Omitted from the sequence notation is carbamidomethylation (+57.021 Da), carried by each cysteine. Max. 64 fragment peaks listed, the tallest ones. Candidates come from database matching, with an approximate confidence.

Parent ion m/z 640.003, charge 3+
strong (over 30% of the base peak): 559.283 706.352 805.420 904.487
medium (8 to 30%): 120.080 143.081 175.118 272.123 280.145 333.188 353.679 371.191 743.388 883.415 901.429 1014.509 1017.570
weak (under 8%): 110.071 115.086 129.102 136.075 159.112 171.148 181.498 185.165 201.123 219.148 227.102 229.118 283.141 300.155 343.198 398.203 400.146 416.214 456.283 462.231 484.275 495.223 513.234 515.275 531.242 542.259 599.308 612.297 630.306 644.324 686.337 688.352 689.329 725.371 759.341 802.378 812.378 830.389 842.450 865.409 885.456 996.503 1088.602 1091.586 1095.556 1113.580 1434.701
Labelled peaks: y1 +R 175.118, y3 +GT 333.188, y4 +E 462.231, y5 +P 559.283, y5++ 280.145, y6 +F 706.352, y6++ 353.679, y7 +V 805.420, y8 +V 904.487, y9 +L 1017.570, y10 +A 1088.602, b2 +AA 143.081, b3 +E 272.123, b4 +V 371.191, b5 +L 484.275, b6 +D 599.308, b7 +S 686.337, b9 +GS 830.389, b10 +A 901.429, b11 +L 1014.509, b12 +V 1113.580, y5-NH3 542.259, y6-NH3 689.329, b9-H2O 812.378, b10-H2O 883.415, b11-H2O 996.503, a2 115.086, a4 343.198, a5 456.283, EV-CO internal 201.123, PE internal 227.102, EV internal 229.118, AEV internal 300.155, imm(F) 120.080
Match: AAEVLDSGSALVVFPEGTR, probability 99%
Theoretical neutral mass: 1916.9844 Da | Explained intensity: 84% | Bond coverage: 15 of 18 | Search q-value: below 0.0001 | From protein: Acyltransferase domain-containing protein (TGME49_240860, A0A125YWP9) | Protein's organism: Toxoplasma gondii | Neutral mass: 1916.987 Da

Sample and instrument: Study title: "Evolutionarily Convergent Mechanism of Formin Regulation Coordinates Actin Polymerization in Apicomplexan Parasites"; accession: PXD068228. Organism: Toxoplasma gondii ME49. Sample details: strain: ME49; extract: in-gel tryptic digest. The digest was prepared with trypsin. Measured on Orbitrap Eclipse.